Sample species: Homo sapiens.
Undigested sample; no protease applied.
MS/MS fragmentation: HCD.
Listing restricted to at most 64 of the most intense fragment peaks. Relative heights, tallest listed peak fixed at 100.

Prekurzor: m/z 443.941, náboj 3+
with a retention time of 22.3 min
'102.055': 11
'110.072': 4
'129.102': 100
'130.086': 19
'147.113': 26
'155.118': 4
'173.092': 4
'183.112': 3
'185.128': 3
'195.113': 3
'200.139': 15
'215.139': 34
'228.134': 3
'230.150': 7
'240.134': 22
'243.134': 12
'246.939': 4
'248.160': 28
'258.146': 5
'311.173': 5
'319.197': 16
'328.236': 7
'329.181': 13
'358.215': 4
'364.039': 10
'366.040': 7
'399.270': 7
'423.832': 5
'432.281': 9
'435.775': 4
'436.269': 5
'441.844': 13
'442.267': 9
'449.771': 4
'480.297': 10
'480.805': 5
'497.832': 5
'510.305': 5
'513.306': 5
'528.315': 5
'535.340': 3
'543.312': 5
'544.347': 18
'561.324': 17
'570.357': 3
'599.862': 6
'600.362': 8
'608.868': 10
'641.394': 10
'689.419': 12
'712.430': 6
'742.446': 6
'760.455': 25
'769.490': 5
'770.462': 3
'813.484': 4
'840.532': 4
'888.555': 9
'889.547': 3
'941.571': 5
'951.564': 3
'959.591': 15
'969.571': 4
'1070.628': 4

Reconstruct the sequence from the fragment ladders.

From precursor m/z 443.941 and charge 3+, the neutral mass comes to 1328.801 Da.

The y series is read from the C-terminus and starts from water plus a proton (19.018):
y1 147.113: +128.095 = K
y2 248.160: +101.047 = T
y3 319.197: +71.037 = A
y4 432.281: +113.084 = L/I
y5 561.324: +129.043 = E
y6 689.419: +128.095 = K
y7 760.455: +71.036 = A
y8 888.555: +128.100 = K
y9 959.591: +71.036 = A
Difference between MH+ and the last y ion: 370.22 = a gap, not read here

Series: b; read from: N-terminus; start: a proton (1.007):
b2 243.134: +242.127 = a gap (could be E + L/I, or K + N, in either order)
b4 442.267: +199.133 = a gap (could be A + K, in either order)
b5 570.357: +128.090 = K
b6 641.394: +71.037 = A
b7 769.490: +128.096 = K

b 243.134 plus y 959.591 differs from the neutral mass plus two protons by 128.09 = K

Combined: [242.127]KAKAKELATK. These steps give only the mass of each gap. L = Leu or Ile.

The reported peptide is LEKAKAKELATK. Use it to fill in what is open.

Gap 242.127 -> LE (242.127)
Calculated mass 1328.803 Da; observed 1328.801 Da.

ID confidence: secure
Explained peaks: 102.055: imm E, 129.102: y1-18, 130.086: y1-17, 147.113: y1, 173.092: int AT, 185.128: int LA, 200.139: int KA, 215.139: a2, 230.150: y2-18, 240.134: int EK-18, 243.134: b2, 248.160: y2, 258.146: int EK, 311.173: int EKA-18, 319.197: y3, 328.236: int KAK, 329.181: int EKA, 399.270: int KAKA, 432.281: y4, 435.775: y8-18^2, 436.269: y8-17^2, 442.267: b4, 449.771: b8^2, 480.297: y9^2, 535.340: y10-18^2, 543.312: y5-18, 544.347: y10^2, 561.324: y5, 570.357: b5, 599.862: y11-18^2, 600.362: y11-18^2 isotope, 608.868: y11^2, 641.394: b6, 689.419: y6, 742.446: y7-18, 760.455: y7, 769.490: b7, 888.555: y8, 941.571: y9-18, 959.591: y9